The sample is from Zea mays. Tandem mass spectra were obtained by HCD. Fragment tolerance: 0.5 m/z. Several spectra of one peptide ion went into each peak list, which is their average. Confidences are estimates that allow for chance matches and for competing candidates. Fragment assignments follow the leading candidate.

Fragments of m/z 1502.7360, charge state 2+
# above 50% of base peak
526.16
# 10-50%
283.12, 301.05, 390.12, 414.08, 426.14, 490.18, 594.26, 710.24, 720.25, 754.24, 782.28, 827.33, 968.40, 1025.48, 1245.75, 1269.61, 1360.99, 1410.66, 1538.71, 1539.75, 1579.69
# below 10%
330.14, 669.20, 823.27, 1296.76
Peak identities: 490.18: y(4); 526.16: b(6); 754.24: b(8); 823.27: b(9)-H2O; 827.33: y(7); 1025.48: a(11) or y(20) 2+; 1296.76: y(25) 2+; 1360.99: y(27) 2+; 1410.66: y(14); 1538.71: y(16); 1539.75: y(16) isotope
Candidate sequences:
1. (ac)-AGNGAIVESDPLNWGAAAAELAGSHLDEVK, fairly confident, 90%
Chemical formula: C130H202N36O46
Theoretical neutral mass: 3003.4574 Da
Explained intensity: 45%
Bond coverage: 8 of 29
Protein: Phenylalanine/tyrosine ammonia-lyase (PAL1, Q8VXG7)
Position in protein: 2-31
Residues whose order the peaks leave open: A1-N3, G4-A5, V7-E8, S9-W14, G15-A16, A17-G23, S24-L26, D27-K30